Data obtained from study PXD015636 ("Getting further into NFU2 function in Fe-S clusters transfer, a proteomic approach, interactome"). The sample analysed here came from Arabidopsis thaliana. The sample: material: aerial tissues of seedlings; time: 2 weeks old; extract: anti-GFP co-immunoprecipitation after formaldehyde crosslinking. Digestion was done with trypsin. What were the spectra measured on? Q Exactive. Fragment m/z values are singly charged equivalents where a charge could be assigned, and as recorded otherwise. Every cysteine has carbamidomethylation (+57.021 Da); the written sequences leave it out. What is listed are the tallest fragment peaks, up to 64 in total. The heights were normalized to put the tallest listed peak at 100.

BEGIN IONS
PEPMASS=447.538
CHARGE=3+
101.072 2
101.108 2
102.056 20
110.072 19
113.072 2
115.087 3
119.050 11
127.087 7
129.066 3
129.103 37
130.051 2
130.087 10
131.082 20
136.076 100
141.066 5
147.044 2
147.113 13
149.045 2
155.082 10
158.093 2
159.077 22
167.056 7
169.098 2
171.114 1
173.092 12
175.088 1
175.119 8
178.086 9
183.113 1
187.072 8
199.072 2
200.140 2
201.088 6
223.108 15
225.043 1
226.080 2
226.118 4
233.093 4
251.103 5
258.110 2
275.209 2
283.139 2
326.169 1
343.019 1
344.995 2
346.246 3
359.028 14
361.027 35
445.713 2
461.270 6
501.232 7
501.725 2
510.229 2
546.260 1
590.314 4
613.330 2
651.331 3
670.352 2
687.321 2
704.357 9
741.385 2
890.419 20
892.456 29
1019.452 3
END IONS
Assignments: y1 +K = 147.113, y2 +K = 275.209, y3 +A = 346.246, y4 +D = 461.270, y5 +E = 590.314, y6 +N = 704.357, y8 +GE = 890.419, y8^2 = 445.713, y9 +E = 1019.452, y9^2 = 510.229, b2 +YS = 251.103, y1-H2O = 129.103, y1-NH3 = 130.087, y6-NH3 = 687.321, y9-H2O^2 = 501.232, y9-NH3^2 = 501.725, b2-H2O = 233.093, a2 = 223.108, internal AEG = 258.110, imm(K) = 101.108, imm(E) = 102.056, imm(Y) = 136.076
Proposed sequence: YSAEGENEDAKK (confidence 0.99)
PTMs: none
Backbone bonds with an ion: 9 of 11